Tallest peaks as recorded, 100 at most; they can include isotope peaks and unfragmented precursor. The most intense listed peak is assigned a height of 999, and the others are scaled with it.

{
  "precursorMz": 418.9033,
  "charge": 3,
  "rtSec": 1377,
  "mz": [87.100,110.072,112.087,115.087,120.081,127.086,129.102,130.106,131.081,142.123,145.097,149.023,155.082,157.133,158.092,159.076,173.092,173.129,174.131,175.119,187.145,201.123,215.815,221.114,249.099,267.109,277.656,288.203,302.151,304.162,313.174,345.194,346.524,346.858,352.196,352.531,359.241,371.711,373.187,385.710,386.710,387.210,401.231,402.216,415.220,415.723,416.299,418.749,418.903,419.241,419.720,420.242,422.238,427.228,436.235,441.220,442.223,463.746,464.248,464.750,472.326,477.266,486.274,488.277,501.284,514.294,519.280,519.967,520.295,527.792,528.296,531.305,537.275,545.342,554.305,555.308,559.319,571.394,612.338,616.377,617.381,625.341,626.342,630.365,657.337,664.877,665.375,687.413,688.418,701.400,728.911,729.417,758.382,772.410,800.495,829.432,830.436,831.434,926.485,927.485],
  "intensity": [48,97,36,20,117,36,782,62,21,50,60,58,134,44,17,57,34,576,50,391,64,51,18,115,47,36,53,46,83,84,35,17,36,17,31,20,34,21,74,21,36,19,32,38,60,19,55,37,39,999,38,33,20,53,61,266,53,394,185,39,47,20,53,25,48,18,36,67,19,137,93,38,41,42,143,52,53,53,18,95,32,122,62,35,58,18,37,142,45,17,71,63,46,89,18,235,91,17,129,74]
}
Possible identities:
#1 SIKPGFALHER [99%]
Matched intensity: 54%
Cleavages seen: 9 of 10
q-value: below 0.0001
Residues whose order the peaks leave open: S1-I2
Matched peaks:
173.129: a2
463.746: y8^2
175.119: y1
441.220: y3
829.432: y7
464.248: y8^2 iso1
554.305: y4
527.792: y9^2
155.082: int. PG
926.485: y8
625.341: y5
120.081: F immonium
221.114: y3^2
110.072: H immonium
528.296: y9^2 iso1
830.436: y7 iso1
772.410: y6
304.162: y2
302.151: int. PGF
373.187: int. PGFA
927.485: y8 iso1
626.342: y5 iso1
415.220: y7^2
277.656: y4^2
442.223: y3 iso1
486.274: int. PGFAL
555.308: y4 iso1
201.123: b2
174.131: a2 iso1
249.099: int. HE-18
537.275: y4-17
464.750: y8^2 iso2
418.903: precursor^3
267.109: int. HE
127.086: int. PG-28
112.087: R-17 immonium
386.710: y6^2
519.280: y9-17^2
313.174: y5^2
630.365: b6
352.196: y9^3
352.531: y9^3 iso1
415.723: y7^2 iso1
387.210: y6^2 iso1
701.400: b7
158.092: y1-17
831.434: y7 iso2

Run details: The origin of the sample is Frankia alni ACN14a. Recorded for this sample: strain: ACN14a. Protein digestion was performed with trypsin. Recorded on Q Exactive.